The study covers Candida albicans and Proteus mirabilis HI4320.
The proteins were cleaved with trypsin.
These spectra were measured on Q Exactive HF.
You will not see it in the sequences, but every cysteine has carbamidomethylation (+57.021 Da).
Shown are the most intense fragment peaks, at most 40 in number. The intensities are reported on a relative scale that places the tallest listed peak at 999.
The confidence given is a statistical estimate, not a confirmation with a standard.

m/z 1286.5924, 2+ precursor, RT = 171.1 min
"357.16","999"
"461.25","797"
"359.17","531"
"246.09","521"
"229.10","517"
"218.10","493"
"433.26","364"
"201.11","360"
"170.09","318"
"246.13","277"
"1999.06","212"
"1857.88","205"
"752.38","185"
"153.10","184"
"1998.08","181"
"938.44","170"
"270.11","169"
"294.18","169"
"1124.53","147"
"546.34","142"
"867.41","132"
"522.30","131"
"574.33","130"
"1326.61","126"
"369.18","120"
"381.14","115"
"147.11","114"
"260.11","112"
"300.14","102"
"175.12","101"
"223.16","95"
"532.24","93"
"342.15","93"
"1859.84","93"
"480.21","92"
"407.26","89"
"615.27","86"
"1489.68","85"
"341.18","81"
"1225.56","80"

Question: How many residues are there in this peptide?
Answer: Length: 22 residues.

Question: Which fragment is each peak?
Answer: 147.11 = y1, 218.10 = a2, 246.09 = b2, 270.11 = int PGD, 294.18 = y2, 342.15 = b3-NH3, 357.16 = int PMQ, 359.17 = b3, 369.18 = int PGDV, 407.26 = y3, 522.30 = y4, 532.24 = int PGDVY, 752.38 = y6, 867.41 = y7, 938.44 = y8, 1124.53 = y9, 1225.56 = y10, 1326.61 = y11, 1489.68 = y12, 1857.88 = y16

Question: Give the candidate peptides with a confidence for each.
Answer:
#1 NMLPMQPGDVYTTWADTEDLFK [very high, 99%]

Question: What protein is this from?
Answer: Nucleotide sugar epimerase (wbnF, B4F144, Proteus mirabilis), residues 287 to 308.

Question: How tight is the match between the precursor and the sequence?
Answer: m/z calculated: 1286.5904. Resulting error: +1.6 ppm.

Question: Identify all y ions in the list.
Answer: y1, y2, y3, y4, y6, y7, y8, y9, y10, y11, y12 and y16.

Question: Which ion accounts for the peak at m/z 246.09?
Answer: m/z 246.09 is labelled b2, which refers to the first 2 residues (NM), charge 1+.